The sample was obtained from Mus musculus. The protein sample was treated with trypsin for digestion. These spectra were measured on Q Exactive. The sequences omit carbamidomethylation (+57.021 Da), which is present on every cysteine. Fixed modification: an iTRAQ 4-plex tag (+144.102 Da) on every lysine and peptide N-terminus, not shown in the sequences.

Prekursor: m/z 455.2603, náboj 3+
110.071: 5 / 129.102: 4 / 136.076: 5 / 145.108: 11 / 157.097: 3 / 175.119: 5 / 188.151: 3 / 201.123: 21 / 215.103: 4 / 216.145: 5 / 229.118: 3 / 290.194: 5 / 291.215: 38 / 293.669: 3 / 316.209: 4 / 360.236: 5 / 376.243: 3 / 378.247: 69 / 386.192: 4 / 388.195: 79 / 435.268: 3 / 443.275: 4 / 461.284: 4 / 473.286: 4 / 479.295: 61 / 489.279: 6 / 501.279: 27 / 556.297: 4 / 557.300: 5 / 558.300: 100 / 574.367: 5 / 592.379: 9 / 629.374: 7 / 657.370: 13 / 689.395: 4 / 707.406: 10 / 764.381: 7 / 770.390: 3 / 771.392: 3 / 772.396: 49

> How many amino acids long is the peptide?
Residue count: 11.

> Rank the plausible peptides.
{"AGDLGVDLTSK": "very strong"}

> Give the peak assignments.
- int. GV-CO, 129.102
- intact tag, 145.108
- int. GV, 157.097
- a(1), 188.151
- int. DL-CO, 201.123
- int. VD, 215.103
- b(1), 216.145
- int. DL, 229.118
- y(1), 291.215
- y(2)-H2O, 360.236
- y(2), 378.247
- b(3), 388.195
- y(3)-H2O, 461.284
- a(4), 473.286
- y(3), 479.295
- b(4), 501.279
- b(5), 558.300
- y(4)-H2O, 574.367
- y(4), 592.379
- a(6), 629.374
- b(6), 657.370
- y(5)-H2O, 689.395
- y(5), 707.406
- b(7), 772.396